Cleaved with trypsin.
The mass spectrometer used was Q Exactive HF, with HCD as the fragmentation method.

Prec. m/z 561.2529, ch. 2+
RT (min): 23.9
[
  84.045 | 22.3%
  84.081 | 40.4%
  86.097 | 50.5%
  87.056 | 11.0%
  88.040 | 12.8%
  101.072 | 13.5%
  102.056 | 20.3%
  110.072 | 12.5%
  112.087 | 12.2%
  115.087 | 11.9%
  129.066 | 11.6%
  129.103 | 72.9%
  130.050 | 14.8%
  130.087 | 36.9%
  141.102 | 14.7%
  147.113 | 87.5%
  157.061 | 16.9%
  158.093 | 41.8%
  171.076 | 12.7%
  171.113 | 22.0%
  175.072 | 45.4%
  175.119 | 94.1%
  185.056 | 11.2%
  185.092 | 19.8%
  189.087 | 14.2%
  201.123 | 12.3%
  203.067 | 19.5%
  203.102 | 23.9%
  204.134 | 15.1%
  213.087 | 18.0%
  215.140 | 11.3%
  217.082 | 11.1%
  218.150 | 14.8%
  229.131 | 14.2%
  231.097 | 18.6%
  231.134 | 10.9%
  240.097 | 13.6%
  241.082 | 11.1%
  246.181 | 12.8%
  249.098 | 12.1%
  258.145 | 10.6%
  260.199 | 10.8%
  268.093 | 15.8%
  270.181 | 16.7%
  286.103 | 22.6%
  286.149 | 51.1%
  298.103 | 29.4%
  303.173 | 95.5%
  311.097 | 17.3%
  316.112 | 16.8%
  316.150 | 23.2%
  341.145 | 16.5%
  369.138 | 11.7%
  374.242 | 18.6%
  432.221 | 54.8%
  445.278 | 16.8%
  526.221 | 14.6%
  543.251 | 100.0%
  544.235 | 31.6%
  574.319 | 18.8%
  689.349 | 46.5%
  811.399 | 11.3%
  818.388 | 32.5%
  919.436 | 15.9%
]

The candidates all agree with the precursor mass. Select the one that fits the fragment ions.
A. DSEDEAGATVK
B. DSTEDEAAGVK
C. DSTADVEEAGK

It's B: DSTEDEAAGVK.

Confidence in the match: 99%
Peak labels: y1 = 147.11; y1-H2O = 129.10; y7 = 689.35; a2 = 175.07; immonium K-NH3 = 84.08; y1-NH3 = 130.09; y8 = 818.39; int DEA-H2O = 298.10; b3-H2O = 286.10; immonium E-H2O = 84.05; immonium E = 102.06; b2 = 203.07; y6 = 574.32; y4 = 374.24; y5 = 445.28; int DEA = 316.11; y9 = 919.44; y2 = 246.18; a1 = 88.04; b2-H2O = 185.06